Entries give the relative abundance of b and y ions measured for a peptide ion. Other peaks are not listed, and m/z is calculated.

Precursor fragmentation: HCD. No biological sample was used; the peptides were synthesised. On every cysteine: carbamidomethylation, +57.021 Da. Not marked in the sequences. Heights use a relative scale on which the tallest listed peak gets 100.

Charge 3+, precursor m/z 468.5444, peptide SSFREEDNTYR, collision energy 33
175.071 35 b2
175.119 32 y1
220.119 2 y3(2+)
239.624 1 b4(2+)
338.182 34 y2
399.175 1 y6(2+)
439.230 31 y3
478.241 3 b4
541.747 16 y8(2+)
553.273 30 y4
607.283 24 b5
615.281 100 y9(2+)
658.797 50 y10(2+)
668.300 10 y5
736.326 3 b6
797.342 3 y6
851.353 7 b7
926.385 4 y7
965.396 2 b8

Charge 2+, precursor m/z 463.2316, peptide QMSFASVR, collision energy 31
175.119 21 y1
260.106 4 b2
274.187 7 y2
290.166 3 y5(2+)
347.138 1 b3
361.219 28 y3
432.257 68 y4
579.325 27 y5
666.357 100 y6
797.397 13 y7

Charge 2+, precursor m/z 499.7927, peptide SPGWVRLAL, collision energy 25
132.102 8 y1
185.092 25 b2
203.139 6 y2
242.114 13 b3
379.240 2 y6(2+)
398.727 7 b7(2+)
407.750 5 y7(2+)
428.193 19 b4
434.245 43 b8(2+)
456.277 100 y8(2+)
472.324 16 y4
527.261 4 b5
571.393 58 y5
757.472 20 y6
796.446 7 b7
814.493 72 y7
867.484 10 b8
911.546 3 y8

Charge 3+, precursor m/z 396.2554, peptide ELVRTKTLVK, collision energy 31
147.113 100 y1
230.660 3 y4(2+)
243.134 7 b2
246.181 50 y2
359.265 22 y3
364.227 2 b6(2+)
423.282 34 y7(2+)
460.313 51 y4
471.293 4 b8(2+)
472.816 80 y8(2+)
520.827 16 b9(2+)
529.358 28 y9(2+)
588.408 4 y5
689.456 4 y6
727.446 5 b6

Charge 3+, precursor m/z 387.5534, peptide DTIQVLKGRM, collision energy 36
150.058 17 y1
217.082 33 b2
246.142 16 y4(2+)
302.684 22 y5(2+)
306.159 3 y2
352.218 28 y6(2+)
363.181 81 y3
416.247 57 y7(2+)
472.789 60 y8(2+)
491.276 91 y4
523.313 7 y9(2+)
604.360 100 y5
703.428 95 y6
831.487 24 y7

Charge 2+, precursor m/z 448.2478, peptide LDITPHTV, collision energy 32
110.071 11 imm(H)
118.086 3 y1
219.134 6 y2
229.118 47 b2
339.184 6 b6(2+)
342.202 2 b3
356.193 50 y3
443.250 2 b4
453.246 100 y4
554.293 21 y5
667.377 14 y6
782.404 30 y7

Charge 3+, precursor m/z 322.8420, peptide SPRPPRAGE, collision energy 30
148.060 4 y1
205.082 3 y2
313.666 11 y6(2+)
341.193 7 b3
346.204 4 b6(2+)
391.717 19 y7(2+)
410.233 4 b8(2+)
432.220 8 y4
440.243 100 y8(2+)
529.273 13 y5
626.326 40 y6

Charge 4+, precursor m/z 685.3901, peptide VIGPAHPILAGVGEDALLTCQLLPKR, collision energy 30
175.119 17 y1
213.160 46 b2
270.181 4 b3
400.267 89 y3
457.766 8 y7(2+)
508.289 17 y8(2+)
513.351 28 y4
513.808 1 b11(2+)
564.832 20 y9(2+)
575.330 7 b6
614.336 1 y17(3+)
621.374 13 y10(2+)
626.435 14 y5
656.375 4 b14(2+)
656.892 18 y11(2+)
713.888 4 b15(2+)
714.406 20 y12(2+)
754.493 15 y6
767.763 8 y21(3+)
778.927 6 y13(2+)
785.467 6 b8
807.438 44 y14(2+)
842.800 100 y24(3+)
856.972 6 y15(2+)
880.495 17 y25(3+)
885.483 17 y16(2+)
898.551 6 b9
914.524 38 y7
921.001 11 y17(2+)
969.588 6 b10
977.543 8 y18(2+)
1015.572 55 y8
1026.609 23 b11
1082.612 46 y20(2+)
1125.678 4 b12
1128.656 35 y9
1241.740 10 y10
1312.777 4 y11
1427.804 4 y12
1613.868 4 y14

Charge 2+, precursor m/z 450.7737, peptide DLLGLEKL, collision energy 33
132.102 6 y1
229.118 100 b2
260.197 56 y2
336.718 12 y6(2+)
342.202 6 b3
389.239 24 y3
399.224 6 b4
502.324 12 y4
559.345 91 y5
672.429 62 y6

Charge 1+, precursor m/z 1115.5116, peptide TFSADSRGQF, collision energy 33
249.123 6 b2
294.145 2 y2
336.155 4 b3
407.193 1 b4
507.267 2 y4
522.219 3 b5
594.299 100 y5
709.326 4 y6
765.353 14 b7
780.363 4 y7
822.374 4 b8
867.396 3 y8
950.433 6 b9
1014.464 3 y9